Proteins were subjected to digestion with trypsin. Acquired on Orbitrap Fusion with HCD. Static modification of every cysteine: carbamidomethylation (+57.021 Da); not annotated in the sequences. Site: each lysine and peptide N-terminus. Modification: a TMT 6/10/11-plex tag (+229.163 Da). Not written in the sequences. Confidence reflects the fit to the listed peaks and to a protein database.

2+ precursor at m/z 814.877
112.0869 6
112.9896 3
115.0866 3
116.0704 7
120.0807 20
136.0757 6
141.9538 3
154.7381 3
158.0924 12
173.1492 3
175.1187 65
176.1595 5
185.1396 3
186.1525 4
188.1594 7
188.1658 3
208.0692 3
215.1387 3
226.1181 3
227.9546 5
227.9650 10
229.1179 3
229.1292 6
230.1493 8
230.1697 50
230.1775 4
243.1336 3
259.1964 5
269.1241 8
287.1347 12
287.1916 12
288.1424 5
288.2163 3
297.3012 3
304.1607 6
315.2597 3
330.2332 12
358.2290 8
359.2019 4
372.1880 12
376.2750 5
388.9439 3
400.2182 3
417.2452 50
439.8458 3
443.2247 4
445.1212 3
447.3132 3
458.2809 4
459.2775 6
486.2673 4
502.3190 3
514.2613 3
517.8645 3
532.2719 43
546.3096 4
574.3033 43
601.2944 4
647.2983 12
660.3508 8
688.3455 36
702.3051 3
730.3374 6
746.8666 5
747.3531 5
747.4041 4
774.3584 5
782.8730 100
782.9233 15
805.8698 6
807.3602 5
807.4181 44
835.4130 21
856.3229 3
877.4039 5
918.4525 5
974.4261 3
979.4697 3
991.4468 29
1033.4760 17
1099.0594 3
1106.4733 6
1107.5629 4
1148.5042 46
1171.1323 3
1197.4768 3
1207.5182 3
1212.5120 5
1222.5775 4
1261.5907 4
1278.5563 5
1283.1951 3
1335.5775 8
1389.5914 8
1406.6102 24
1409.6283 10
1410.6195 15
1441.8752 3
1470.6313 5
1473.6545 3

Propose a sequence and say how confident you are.
GATDNFM(+15.99)DDIER
Confidence: 99%

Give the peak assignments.
175.1187 = y1, 304.1607 = y2, 417.2452 = y3, 532.2719 = y4, 647.2983 = y5, 287.1916 = b1, 358.2290 = b2, 459.2775 = b3, 574.3033 = b4, 688.3455 = b5, 835.4130 = b6, 1212.5120 = b9, 158.0924 = y1-NH3, 287.1347 = y2-NH3, 400.2182 = y3-NH3, 514.2613 = y4-H2O, 730.3374 = y6-CH4SO, 877.4039 = y7-CH4SO, 991.4468 = y8-CH4SO, 1106.4733 = y9-CH4SO, 1207.5182 = y10-CH4SO, 1278.5563 = y11-CH4SO, 918.4525 = b7-CH4SO, 1033.4760 = b8-CH4SO, 1148.5042 = b9-CH4SO, 1261.5907 = b10-CH4SO, 259.1964 = a1, 330.2332 = a2, 546.3096 = a4, 660.3508 = a5, 807.4181 = a6, 782.8730 = prec-CH4SO²⁺, 805.8698 = prec-H2O²⁺, 112.0869 = imm(R-NH3), 120.0807 = imm(F), 230.1697 = intact tag

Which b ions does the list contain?
b1, b2, b3, b4, b5, b6 and b9.

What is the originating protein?
T-complex protein 1 subunit theta (CCT8, Q7K3J0), residues 379 to 390.